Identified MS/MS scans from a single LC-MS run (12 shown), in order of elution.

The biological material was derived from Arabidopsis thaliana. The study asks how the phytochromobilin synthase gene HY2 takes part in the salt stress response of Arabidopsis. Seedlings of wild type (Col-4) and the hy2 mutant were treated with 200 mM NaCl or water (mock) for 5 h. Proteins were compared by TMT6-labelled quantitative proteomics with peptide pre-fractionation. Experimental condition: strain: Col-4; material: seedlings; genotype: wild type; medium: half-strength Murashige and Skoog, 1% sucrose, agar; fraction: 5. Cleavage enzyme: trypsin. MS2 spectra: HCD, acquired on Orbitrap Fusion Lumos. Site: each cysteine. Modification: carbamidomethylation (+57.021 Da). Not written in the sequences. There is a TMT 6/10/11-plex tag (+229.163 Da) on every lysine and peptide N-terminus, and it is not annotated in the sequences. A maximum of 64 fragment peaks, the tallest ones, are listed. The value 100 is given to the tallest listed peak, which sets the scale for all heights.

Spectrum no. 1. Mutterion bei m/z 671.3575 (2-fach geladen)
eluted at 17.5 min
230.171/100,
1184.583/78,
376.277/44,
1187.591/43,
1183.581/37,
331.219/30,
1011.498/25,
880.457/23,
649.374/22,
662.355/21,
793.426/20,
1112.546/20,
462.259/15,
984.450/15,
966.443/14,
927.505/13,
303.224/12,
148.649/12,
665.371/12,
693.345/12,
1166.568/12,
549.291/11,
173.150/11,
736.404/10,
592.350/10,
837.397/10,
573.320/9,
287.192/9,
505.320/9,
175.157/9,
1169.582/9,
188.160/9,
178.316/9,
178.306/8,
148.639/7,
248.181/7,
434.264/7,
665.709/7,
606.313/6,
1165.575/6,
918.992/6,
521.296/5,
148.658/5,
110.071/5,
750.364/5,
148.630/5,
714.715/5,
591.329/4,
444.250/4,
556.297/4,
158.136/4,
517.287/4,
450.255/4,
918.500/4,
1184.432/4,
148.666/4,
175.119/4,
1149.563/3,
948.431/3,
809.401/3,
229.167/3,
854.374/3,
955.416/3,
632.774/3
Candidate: TMSGSGSEK
How sure: 99%
Mass error: -0.5 ppm | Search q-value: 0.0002
Peaks accounted for: 376.277 y1 | 505.320 y2 | 592.350 y3 | 649.374 y4 | 736.404 y5 | 793.426 y6 | 880.457 y7 | 1011.498 y8 | 331.219 b1 | 462.259 b2 | 549.291 b3 | 606.313 b4 | 693.345 b5 | 750.364 b6 | 837.397 b7 | 966.443 b8 | 444.250 b2-H2O | 948.431 b8-H2O | 303.224 a1 | 434.264 a2 | 521.296 a3 | 809.401 a7 | 662.355 precursor-H2O²⁺ | 230.171 whole tag

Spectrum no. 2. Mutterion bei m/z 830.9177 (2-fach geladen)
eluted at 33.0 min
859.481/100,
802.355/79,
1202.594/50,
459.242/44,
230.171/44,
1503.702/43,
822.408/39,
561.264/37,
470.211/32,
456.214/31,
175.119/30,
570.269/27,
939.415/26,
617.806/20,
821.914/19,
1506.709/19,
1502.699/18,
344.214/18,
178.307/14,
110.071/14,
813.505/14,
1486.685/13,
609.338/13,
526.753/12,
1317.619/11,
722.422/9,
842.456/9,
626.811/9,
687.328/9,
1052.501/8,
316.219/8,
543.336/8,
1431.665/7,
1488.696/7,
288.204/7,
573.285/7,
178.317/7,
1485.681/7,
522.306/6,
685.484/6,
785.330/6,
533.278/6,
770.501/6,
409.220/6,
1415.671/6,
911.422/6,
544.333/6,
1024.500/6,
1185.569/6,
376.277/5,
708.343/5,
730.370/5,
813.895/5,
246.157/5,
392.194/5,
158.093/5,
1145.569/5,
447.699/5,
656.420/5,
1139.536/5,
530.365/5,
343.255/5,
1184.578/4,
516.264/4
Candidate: NDGGNDHISLYAR
How sure: 99%
Mass error: +2.4 ppm | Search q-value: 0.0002
Peaks accounted for: 175.119 y1 | 246.157 y2 | 409.220 y3 | 522.306 y4 | 609.338 y5 | 722.422 y6 | 859.481 y7 | 1145.569 y10 | 1202.594 y11 | 1317.619 y12 | 344.214 b1 | 459.242 b2 | 516.264 b3 | 573.285 b4 | 687.328 b5 | 802.355 b6 | 939.415 b7 | 470.211 b7²⁺ | 1052.501 b8 | 526.753 b8²⁺ | 1139.536 b9 | 570.269 b9²⁺ | 626.811 b10²⁺ | 1415.671 b11 | 708.343 b11²⁺ | 158.093 y1-NH3 | 392.194 y3-NH3 | 842.456 y7-NH3 | 1184.578 y11-H2O | 1185.569 y11-NH3 | 785.330 b6-NH3 | 561.264 b9-H2O²⁺ | 617.806 b10-H2O²⁺ | 316.219 a1 | 911.422 a7 | 1024.500 a8 | 821.914 precursor-H2O²⁺ | 822.408 precursor-NH3²⁺ | 110.071 imm. H | 230.171 whole tag

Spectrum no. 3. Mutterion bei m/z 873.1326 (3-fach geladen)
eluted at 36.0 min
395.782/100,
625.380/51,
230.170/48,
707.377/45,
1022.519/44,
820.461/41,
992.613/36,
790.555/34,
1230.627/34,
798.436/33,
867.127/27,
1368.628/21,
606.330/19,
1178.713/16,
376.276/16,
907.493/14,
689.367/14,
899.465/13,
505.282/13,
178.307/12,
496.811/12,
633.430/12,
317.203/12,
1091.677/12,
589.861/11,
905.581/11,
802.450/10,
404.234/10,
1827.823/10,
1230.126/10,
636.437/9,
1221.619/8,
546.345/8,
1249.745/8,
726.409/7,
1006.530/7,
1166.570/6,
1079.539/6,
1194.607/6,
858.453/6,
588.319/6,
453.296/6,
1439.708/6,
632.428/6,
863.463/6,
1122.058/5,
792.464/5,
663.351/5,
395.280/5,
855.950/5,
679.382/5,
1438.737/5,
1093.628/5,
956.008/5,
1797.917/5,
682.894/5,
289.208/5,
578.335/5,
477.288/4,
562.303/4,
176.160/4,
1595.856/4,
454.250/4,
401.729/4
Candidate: SSTTTISDGSSDASVSDGKK
How sure: 99%
Mass error: +2.3 ppm | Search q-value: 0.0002
Peaks accounted for: 376.276 y1 | 790.555 y3 | 395.782 y3²⁺ | 905.581 y4 | 453.296 y4²⁺ | 992.613 y5 | 496.811 y5²⁺ | 1091.677 y6 | 546.345 y6²⁺ | 1178.713 y7 | 589.861 y7²⁺ | 1249.745 y8 | 625.380 y8²⁺ | 682.894 y9²⁺ | 726.409 y10²⁺ | 1595.856 y12 | 798.436 y12²⁺ | 855.950 y13²⁺ | 1797.917 y14 | 899.465 y14²⁺ | 956.008 y15²⁺ | 1006.530 y16²⁺ | 317.203 b1 | 404.234 b2 | 505.282 b3 | 606.330 b4 | 707.377 b5 | 820.461 b6 | 907.493 b7 | 1022.519 b8 | 1079.539 b9 | 1166.570 b10 | 1368.628 b12 | 1827.823 b17 | 588.319 b4-H2O | 689.367 b5-H2O | 802.450 b6-H2O | 289.208 a1 | 477.288 a3 | 578.335 a4 | 679.382 a5 | 792.464 a6 | 867.127 precursor-H2O³⁺ | 230.170 whole tag

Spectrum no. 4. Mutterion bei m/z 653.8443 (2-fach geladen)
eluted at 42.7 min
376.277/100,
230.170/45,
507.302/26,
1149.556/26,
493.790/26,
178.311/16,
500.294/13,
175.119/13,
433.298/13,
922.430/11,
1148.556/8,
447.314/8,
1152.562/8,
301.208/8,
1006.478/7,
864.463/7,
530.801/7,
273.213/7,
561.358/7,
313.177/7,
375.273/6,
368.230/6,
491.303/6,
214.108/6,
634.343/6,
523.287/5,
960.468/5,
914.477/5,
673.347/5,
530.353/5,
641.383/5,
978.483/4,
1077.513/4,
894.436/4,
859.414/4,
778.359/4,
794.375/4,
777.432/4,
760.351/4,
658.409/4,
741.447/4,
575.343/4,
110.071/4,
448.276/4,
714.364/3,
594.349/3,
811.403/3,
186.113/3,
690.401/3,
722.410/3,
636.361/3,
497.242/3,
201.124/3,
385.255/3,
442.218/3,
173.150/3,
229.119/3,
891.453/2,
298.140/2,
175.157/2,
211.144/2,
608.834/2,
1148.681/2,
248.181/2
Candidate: AFGECQPLR
How sure: 90%
Mass error: +2.9 ppm | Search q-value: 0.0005
Peaks accounted for: 175.119 y1 | 385.255 y3 | 673.347 y5 | 859.414 y7 | 1006.478 y8 | 301.208 b1 | 448.276 b2 | 634.343 b4 | 794.375 b5 | 922.430 b6 | 368.230 y3-NH3 | 273.213 a1 | 894.436 a6 | 230.170 whole tag

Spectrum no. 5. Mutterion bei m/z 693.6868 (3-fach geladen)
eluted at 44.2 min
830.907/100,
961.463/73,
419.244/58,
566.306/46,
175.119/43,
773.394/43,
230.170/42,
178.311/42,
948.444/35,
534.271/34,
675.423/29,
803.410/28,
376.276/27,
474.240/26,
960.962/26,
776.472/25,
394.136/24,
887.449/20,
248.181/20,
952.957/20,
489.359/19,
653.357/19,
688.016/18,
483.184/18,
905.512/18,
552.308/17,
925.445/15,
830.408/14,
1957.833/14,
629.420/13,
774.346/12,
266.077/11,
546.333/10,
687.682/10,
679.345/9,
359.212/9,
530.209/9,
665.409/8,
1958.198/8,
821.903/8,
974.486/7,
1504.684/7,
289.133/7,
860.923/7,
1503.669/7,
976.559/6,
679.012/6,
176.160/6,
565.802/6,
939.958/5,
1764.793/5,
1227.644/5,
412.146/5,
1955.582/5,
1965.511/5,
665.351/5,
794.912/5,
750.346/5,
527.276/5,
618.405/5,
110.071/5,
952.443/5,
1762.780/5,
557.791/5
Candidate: EDGNEKPTTDDLMR
How sure: 99%
Mass error: +1.4 ppm | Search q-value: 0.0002
Peaks accounted for: 175.119 y1 | 419.244 y3 | 534.271 y4 | 750.346 y6 | 948.444 y8 | 653.357 y9²⁺ | 803.410 y12²⁺ | 860.923 y13²⁺ | 359.212 b1 | 474.240 b2 | 774.346 b5 | 566.306 b6²⁺ | 665.351 b8²⁺ | 773.394 b10²⁺ | 830.907 b11²⁺ | 887.449 b12²⁺ | 289.133 y2-NH3 | 557.791 b6-NH3²⁺ | 821.903 b11-H2O²⁺ | 687.682 precursor-H2O³⁺ | 688.016 precursor-NH3³⁺ | 530.209 PTTDD internal | 230.170 whole tag

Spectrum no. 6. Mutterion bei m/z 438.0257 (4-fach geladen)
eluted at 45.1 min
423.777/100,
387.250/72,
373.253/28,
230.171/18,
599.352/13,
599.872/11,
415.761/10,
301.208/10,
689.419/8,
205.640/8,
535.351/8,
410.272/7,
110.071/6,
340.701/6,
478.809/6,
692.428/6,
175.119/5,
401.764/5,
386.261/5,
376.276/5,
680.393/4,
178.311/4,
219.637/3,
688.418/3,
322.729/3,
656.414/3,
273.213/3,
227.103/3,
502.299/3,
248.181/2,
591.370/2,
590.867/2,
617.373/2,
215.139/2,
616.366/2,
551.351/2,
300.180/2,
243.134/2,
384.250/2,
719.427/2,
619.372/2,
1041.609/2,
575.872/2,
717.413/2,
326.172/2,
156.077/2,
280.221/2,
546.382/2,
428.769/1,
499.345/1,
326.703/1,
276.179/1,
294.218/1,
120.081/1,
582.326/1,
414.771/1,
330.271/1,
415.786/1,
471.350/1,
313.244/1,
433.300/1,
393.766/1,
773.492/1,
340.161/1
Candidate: AHIEIKPEVVR
How sure: 99%
Mass error: +1.3 ppm | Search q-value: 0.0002
Peaks accounted for: 175.119 y1 | 373.253 y3 | 502.299 y4 | 599.352 y5 | 300.180 y5²⁺ | 478.809 y6²⁺ | 535.351 y7²⁺ | 599.872 y8²⁺ | 656.414 y9²⁺ | 301.208 b1 | 219.637 b2²⁺ | 551.351 b3 | 276.179 b3²⁺ | 680.393 b4 | 340.701 b4²⁺ | 575.872 b6²⁺ | 384.250 b6³⁺ | 582.326 y5-NH3 | 590.867 y8-H2O²⁺ | 273.213 a1 | 410.272 a2 | 326.172 PEV internal | 110.071 imm. H | 230.171 whole tag | 591.370 y8-H2O²⁺ iso1

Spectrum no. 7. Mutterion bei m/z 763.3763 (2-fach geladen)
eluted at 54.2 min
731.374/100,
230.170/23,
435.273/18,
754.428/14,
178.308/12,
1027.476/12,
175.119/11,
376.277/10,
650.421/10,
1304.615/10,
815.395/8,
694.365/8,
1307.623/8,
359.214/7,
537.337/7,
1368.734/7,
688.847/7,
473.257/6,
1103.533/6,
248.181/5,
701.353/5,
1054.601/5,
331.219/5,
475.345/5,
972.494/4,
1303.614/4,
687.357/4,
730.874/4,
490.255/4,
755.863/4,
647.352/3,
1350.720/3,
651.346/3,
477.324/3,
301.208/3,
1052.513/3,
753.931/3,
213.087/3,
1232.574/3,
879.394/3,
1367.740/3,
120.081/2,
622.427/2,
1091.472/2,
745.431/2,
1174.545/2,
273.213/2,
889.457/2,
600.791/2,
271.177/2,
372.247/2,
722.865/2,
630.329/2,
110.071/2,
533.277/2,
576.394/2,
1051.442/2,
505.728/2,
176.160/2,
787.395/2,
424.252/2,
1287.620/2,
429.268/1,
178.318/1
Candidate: EMM(ox)QNPDFLR
How sure: 90%
Mass error: +7.4 ppm | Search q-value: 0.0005
Peaks accounted for: 175.119 y1 | 435.273 y3 | 647.352 y5 | 889.457 y7 | 359.214 b1 | 490.255 b2 | 879.394 b5 | 1091.472 b7 | 271.177 y2-NH3 | 533.277 y4-NH3 | 630.329 y5-NH3 | 972.494 y8-CH4SO | 1103.533 y9-CH4SO | 701.353 b4-CH4SO | 815.395 b5-CH4SO | 1027.476 b7-CH4SO | 1174.545 b8-CH4SO | 1287.620 b9-CH4SO | 331.219 a1 | 731.374 precursor-CH4SO²⁺ | 120.081 imm. F | 230.170 whole tag

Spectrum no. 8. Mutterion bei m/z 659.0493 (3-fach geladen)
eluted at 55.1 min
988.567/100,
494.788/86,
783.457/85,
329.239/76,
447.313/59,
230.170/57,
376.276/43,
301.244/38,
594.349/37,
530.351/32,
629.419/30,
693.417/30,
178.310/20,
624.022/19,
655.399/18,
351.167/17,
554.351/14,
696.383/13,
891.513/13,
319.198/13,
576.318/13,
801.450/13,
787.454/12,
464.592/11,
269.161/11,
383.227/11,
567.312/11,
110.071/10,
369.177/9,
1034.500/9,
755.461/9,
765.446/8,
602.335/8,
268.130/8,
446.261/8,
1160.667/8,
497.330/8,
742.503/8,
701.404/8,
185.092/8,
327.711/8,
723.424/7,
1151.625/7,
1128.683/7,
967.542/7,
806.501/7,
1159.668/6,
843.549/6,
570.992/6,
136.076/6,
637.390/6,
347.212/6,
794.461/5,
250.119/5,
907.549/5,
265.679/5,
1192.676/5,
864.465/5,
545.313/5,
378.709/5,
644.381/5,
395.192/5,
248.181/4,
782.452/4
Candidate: VPAGTQPSTTLVM(ox)AK
How sure: 99%
Mass error: +1.8 ppm | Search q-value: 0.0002
Peaks accounted for: 376.276 y1 | 447.313 y2 | 594.349 y3 | 693.417 y4 | 347.212 y4²⁺ | 806.501 y5 | 907.549 y6 | 1192.676 y9 | 329.239 b1 | 497.330 b3 | 554.351 b4 | 655.399 b5 | 783.457 b6 | 967.542 b8 | 530.351 y3-CH4SO | 629.419 y4-CH4SO | 742.503 y5-CH4SO | 843.549 y6-CH4SO | 1128.683 y9-CH4SO | 637.390 b5-H2O | 765.446 b6-H2O | 1151.625 b10-H2O | 301.244 a1 | 755.461 a6 | 185.092 PS internal | 230.170 whole tag
Further peaks fit a co-eluting peptide: SEVVGYM(ox)GDDNLAK/3 at m/z 658.01, with 545.313 b3 | 644.381 b4 | 701.404 b5 | 864.465 b6

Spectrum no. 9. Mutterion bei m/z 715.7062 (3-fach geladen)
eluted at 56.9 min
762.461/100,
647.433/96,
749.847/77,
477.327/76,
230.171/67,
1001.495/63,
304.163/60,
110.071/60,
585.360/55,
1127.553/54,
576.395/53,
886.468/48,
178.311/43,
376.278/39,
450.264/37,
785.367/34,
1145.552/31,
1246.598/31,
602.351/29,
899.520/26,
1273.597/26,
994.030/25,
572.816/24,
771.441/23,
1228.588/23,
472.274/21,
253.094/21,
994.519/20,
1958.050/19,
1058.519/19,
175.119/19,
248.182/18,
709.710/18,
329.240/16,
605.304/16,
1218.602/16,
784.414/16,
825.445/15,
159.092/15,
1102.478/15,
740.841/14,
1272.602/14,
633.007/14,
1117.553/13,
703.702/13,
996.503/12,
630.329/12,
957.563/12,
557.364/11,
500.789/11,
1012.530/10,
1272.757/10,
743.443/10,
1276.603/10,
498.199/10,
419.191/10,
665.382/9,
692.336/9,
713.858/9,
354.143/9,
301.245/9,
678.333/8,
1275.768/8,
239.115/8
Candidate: GANLWDDGSTHDAVTK
How sure: 99%
Mass error: +3.0 ppm | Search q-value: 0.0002
Peaks accounted for: 376.278 y1 | 477.327 y2 | 576.395 y3 | 647.433 y4 | 762.461 y5 | 899.520 y6 | 450.264 y6²⁺ | 500.789 y7²⁺ | 572.816 y9²⁺ | 630.329 y10²⁺ | 472.274 b3 | 585.360 b4 | 771.441 b5 | 886.468 b6 | 1001.495 b7 | 1058.519 b8 | 1145.552 b9 | 1246.598 b10 | 692.336 b11²⁺ | 749.847 b12²⁺ | 785.367 b13²⁺ | 1228.588 b10-H2O | 740.841 b12-H2O²⁺ | 557.364 a4 | 743.443 a5 | 1117.553 a9 | 1218.602 a10 | 709.710 precursor-H2O³⁺ | 239.115 TH internal | 253.094 HD internal | 354.143 THD internal | 110.071 imm. H | 159.092 imm. W | 230.171 whole tag

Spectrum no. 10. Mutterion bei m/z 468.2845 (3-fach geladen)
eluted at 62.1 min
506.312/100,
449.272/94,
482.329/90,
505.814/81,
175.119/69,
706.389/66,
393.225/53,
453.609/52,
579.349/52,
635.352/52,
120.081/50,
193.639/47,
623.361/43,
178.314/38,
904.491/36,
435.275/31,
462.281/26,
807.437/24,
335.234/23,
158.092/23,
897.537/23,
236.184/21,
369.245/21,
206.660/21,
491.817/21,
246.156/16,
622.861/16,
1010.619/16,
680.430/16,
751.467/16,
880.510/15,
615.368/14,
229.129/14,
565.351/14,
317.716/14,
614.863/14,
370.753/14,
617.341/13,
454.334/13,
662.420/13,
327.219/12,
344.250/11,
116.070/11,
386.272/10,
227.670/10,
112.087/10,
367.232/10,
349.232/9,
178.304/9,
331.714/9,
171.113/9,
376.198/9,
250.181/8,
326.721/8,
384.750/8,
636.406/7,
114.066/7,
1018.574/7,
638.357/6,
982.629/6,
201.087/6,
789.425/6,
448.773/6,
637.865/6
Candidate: RIPTAELFAR
How sure: 99%
Mass error: +1.5 ppm | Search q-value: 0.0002
Peaks accounted for: 175.119 y1 | 246.156 y2 | 393.225 y3 | 506.312 y4 | 635.352 y5 | 706.389 y6 | 807.437 y7 | 904.491 y8 | 386.272 b1 | 193.639 b1²⁺ | 250.181 b2²⁺ | 349.232 b4²⁺ | 384.750 b5²⁺ | 897.537 b6 | 449.272 b6²⁺ | 1010.619 b7 | 505.814 b7²⁺ | 579.349 b8²⁺ | 614.863 b9²⁺ | 158.092 y1-NH3 | 229.129 y2-NH3 | 376.198 y3-NH3 | 617.341 y5-H2O | 789.425 y7-H2O | 482.329 b2-NH3 | 680.430 b4-NH3 | 751.467 b5-NH3 | 880.510 b6-NH3 | 982.629 a7 | 462.281 precursor-H2O³⁺ | 201.087 AE internal | 112.087 imm. R-NH3 | 120.081 imm. F | 615.368 b9²⁺ iso1

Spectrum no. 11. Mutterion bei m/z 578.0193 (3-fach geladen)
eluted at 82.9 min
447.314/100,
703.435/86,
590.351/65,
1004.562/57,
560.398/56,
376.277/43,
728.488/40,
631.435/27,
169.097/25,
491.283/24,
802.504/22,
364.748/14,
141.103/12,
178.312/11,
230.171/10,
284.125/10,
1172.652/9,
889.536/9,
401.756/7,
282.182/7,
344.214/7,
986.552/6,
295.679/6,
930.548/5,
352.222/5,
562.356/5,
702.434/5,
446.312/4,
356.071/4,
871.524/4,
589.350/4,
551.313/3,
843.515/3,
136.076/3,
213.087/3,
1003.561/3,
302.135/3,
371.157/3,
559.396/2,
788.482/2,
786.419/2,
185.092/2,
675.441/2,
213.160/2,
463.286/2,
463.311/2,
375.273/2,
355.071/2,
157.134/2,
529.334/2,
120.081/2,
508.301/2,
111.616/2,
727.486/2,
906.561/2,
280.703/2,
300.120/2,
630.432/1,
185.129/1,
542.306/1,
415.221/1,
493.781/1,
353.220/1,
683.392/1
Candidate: NFVIVSDPAIAK
How sure: 99%
Mass error: +1.4 ppm | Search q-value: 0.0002
Peaks accounted for: 376.277 y1 | 447.314 y2 | 560.398 y3 | 280.703 y3²⁺ | 631.435 y4 | 728.488 y5 | 364.748 y5²⁺ | 843.515 y6 | 930.548 y7 | 344.214 b1 | 491.283 b2 | 590.351 b3 | 703.435 b4 | 802.504 b5 | 889.536 b6 | 1004.562 b7 | 1172.652 b9 | 871.524 b6-H2O | 986.552 b7-H2O | 463.286 a2 | 562.356 a3 | 675.441 a4 | 141.103 PA-CO internal | 157.134 AI-CO internal | 169.097 PA internal | 185.092 DP-CO internal | 185.129 AI internal | 213.087 DP internal | 213.160 VI internal | 282.182 PAI internal | 284.125 DPA internal | 300.120 SDP internal | 302.135 VSD internal | 353.220 PAIA internal | 371.157 SDPA internal | 415.221 IVSD internal | 120.081 imm. F | 230.171 whole tag

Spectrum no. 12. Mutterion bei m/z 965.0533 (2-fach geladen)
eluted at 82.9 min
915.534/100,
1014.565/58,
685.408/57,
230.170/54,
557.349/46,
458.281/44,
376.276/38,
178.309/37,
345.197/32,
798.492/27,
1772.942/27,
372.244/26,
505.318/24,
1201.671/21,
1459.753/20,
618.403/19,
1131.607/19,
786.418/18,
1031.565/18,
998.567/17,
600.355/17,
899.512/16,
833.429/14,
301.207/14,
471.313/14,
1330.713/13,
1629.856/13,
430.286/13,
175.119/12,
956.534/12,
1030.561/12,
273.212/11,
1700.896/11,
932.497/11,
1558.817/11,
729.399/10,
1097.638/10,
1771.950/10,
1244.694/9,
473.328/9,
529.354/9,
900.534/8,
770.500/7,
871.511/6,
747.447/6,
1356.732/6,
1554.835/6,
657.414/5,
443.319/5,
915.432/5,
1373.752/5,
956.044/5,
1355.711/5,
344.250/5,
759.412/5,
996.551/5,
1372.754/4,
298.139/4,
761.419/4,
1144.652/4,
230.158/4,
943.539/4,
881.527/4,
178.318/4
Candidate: DLVQITDPAEIEK
How sure: 99%
Mass error: +2.5 ppm | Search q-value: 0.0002 | From protein: Glutamyl-tRNA(Gln) amidotransferase subunit B, chloroplastic/mitochondrial (GATB, Q9FV81) | Protein's organism: Arabidopsis thaliana
Peaks accounted for: 376.276 y1 | 505.318 y2 | 618.403 y3 | 747.447 y4 | 915.534 y6 | 1030.561 y7 | 1131.607 y8 | 1244.694 y9 | 1372.754 y10 | 345.197 b1 | 458.281 b2 | 557.349 b3 | 685.408 b4 | 798.492 b5 | 1014.565 b7 | 881.527 b6-H2O | 996.551 b7-H2O | 430.286 a2 | 529.354 a3 | 657.414 a4 | 770.500 a5 | 956.044 precursor-H2O²⁺ | 956.534 precursor-NH3²⁺ | 298.139 PAE internal | 230.170 whole tag | 1373.752 y10 iso1